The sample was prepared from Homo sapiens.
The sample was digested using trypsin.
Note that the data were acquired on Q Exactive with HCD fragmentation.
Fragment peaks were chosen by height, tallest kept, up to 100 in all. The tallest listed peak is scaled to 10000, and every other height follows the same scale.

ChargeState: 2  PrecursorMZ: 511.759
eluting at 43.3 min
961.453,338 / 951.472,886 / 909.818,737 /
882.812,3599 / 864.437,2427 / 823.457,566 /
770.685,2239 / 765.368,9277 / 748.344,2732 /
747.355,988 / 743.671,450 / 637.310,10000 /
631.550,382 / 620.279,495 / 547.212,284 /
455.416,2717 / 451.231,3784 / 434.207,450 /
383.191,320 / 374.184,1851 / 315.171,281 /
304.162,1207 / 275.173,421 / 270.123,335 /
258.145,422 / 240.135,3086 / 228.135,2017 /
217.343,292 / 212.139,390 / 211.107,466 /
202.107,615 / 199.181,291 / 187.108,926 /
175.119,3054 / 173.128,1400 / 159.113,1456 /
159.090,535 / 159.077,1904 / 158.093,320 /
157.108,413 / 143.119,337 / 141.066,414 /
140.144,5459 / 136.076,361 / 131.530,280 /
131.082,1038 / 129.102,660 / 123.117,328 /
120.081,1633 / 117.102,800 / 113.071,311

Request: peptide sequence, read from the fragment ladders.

Precursor record: m/z 511.759 | charge 2+ | neutral mass 1021.503 Da.

y ladder (C-terminus first), start = water + proton (19.018):
y1 175.119: +156.101 = R
y2 304.162: +129.043 = E
y3 451.231: +147.069 = F
y4 637.310: +186.079 = W
y5 765.368: +128.058 = Q
y6 864.437: +99.069 = V
y7 951.472: +87.035 = S
Mass difference, last y ion to MH+: 71.04 = A

In the b series, reading runs from the N-terminus and begins at a proton (1.007):
b2 159.077: +158.070 = perhaps A + S, or G + T (order unknown)
b3 258.145: +99.068 = V

The matched peptide reads ASVQWFER and has a calculated mass of 1021.498 Da.

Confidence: 99%
Peaks accounted for: 175.119 y1, 304.162 y2, 451.231 y3, 637.310 y4, 765.368 y5, 383.191 y5^2, 864.437 y6, 951.472 y7, 159.077 b2, 258.145 b3, 157.108 y1-H2O, 158.093 y1-NH3, 434.207 y3-NH3, 620.279 y4-NH3, 747.355 y5-H2O, 748.344 y5-NH3, 374.184 y5-H2O^2, 141.066 b2-H2O, 240.135 b3-H2O, 131.082 a2, 159.113 SV-CO internal, 187.108 SV internal, 228.135 VQ internal, 120.081 imm. F, 159.090 imm. W